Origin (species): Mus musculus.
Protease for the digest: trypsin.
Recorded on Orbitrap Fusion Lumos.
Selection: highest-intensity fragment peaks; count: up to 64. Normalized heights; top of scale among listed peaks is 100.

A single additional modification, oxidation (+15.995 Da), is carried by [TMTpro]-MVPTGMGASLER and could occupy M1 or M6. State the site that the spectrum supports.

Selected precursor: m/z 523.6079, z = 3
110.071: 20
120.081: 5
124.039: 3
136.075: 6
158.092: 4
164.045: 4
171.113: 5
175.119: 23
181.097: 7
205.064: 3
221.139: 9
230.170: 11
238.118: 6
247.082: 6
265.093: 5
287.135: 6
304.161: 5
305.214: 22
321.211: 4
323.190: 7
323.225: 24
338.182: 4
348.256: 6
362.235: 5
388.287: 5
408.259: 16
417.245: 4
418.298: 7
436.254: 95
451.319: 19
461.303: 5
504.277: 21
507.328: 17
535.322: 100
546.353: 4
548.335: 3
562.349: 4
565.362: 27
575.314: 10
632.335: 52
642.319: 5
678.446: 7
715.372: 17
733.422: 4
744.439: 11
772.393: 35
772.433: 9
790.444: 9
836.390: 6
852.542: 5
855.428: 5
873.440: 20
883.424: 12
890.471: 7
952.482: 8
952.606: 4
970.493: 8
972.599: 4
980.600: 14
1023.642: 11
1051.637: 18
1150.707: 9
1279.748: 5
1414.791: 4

Localization to M6 is in line with b1 at 436.254, b2 at 535.322 and b5 at 790.444; localization to M1 is not. The site of modification is M6; the peptide is [TMTpro]-MVPTGM[Oxidation]GASLER.

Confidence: 0.99
Interpreted peaks: 535.322 [b2]; 436.254 [b1]; 632.335 [y6]; 772.393 [y8-CH4SO]; 175.119 [y1]; 305.214 [intact tag]; 504.277 [y4]; 873.440 [y9-CH4SO]; 507.328 [a2]; 715.372 [y7-CH4SO]; 408.259 [a1]; 575.314 [y5]; 790.444 [b5]; 772.433 [b5-H2O]; 970.493 [y10-CH4SO]; 836.390 [y8]; 287.135 [y2-NH3]; 304.161 [y2]; 158.092 [y1-NH3]; 417.245 [y3]; 733.422 [b4]; 205.064 [internal-GM[Oxidation]]